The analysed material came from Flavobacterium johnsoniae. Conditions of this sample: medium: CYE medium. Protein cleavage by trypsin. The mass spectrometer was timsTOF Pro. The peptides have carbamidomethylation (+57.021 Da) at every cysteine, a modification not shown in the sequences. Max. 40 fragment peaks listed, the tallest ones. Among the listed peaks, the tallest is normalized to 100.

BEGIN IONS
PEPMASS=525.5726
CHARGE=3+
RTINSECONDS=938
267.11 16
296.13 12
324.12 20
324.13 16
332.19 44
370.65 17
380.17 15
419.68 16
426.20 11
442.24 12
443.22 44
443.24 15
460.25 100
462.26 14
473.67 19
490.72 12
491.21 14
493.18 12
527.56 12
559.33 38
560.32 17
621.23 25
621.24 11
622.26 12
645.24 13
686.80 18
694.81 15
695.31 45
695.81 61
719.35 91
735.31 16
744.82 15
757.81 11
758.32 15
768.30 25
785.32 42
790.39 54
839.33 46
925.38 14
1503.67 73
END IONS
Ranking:
  ANGEHEFACVQGQK [0.99]
PTMs: only the fixed ones
Molecular formula: C65H99N21O23S
Monoisotopic mass: 1573.6943 Da
Mass error: +1.0 ppm
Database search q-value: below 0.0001
Precursor neutral mass: 1573.696 Da
Peak labels:
  460.25 y4
  719.35 y6
  1503.67 y13
  695.81 y12++ M+1
  790.39 y7
  839.33 b8-NH3
  695.31 y12++
  443.22 y4-NH3
  332.19 y3
  785.32 b7
  768.30 b7-NH3
  621.23 b6-NH3
  686.80 y12-NH3++
  267.11 int EH
  324.13 int GEH
  419.68 b8-H2O++
  442.24 y4-H2O
  622.26 b11++